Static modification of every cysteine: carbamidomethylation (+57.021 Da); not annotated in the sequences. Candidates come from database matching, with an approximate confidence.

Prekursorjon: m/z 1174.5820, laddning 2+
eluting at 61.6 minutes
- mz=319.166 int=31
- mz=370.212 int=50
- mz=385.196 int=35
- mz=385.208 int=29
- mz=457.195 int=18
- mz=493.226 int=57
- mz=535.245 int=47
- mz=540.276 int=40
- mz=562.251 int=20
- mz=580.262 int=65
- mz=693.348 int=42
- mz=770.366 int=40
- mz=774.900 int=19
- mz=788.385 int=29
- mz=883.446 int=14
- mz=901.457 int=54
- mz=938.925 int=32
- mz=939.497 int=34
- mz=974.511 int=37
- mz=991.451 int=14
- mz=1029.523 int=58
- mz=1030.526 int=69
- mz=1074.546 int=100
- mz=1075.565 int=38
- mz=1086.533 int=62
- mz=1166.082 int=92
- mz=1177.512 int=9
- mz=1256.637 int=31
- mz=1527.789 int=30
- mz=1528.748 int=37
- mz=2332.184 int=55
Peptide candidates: {"NTTSALEAIQGSTPGVQISSSSGR": 0.90}
Precursor error: -5.2 ppm
Share of listed intensity explained: 63%
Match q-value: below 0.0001
Precursor neutral mass: 2347.149 Da
Residues the ladder does not order: N1-A8, S12-T13, P14-V16, S22-R24
Annotated peaks:
ion	m/z
y3 +SGR	319.166
y5 +SS	493.226
y6 +S	580.262
y7 +I	693.348
y11	1074.546
b8	788.385
b9 +I	901.457
b10 +Q	1029.523
b11 +G	1086.533
b16	1527.789
y6-H2O	562.251
b5-H2O	457.195
b8-H2O	770.366
b9-H2O	883.446
p-NH3 2+	1166.082
internal ALEA	385.208
b10 M+1	1030.526

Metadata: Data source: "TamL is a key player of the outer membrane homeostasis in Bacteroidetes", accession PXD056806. The sample was obtained from Flavobacterium johnsoniae. Sample conditions: medium: CYE medium. Cleaved with trypsin. Run on timsTOF Pro.